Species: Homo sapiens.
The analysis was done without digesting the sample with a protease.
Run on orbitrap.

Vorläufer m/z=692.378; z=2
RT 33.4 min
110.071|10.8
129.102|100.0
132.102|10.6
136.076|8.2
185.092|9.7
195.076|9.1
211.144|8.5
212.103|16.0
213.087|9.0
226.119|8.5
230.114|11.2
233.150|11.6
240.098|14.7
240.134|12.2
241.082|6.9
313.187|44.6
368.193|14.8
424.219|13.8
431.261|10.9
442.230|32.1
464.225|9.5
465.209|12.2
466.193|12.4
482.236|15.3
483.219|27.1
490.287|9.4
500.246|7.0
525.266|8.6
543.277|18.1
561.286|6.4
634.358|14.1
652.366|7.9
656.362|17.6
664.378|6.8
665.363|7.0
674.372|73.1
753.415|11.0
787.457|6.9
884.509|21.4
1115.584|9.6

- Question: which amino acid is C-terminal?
  It is leucine or isoleucine (L/I).

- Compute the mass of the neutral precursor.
  1382.741 Da, the result of (m/z minus 1.00728) times 2.

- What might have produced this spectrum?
  * QEKNPLPSKETI | 99%

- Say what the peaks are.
  - 132.102: y1
- 233.150: y2
- 490.287: y4
- 674.372: y6
- 787.457: y7
- 884.509: y8
- 500.246: b4
- 656.362: y6-H2O
- 240.098: b2-H2O
- 241.082: b2-NH3
- 368.193: b3-H2O
- 482.236: b4-H2O
- 483.219: b4-NH3
- 230.114: a2
- 313.187: internal-PSK
- 442.230: internal-PSKE
- 543.277: internal-PSKET
- 652.366: internal-PLPSKE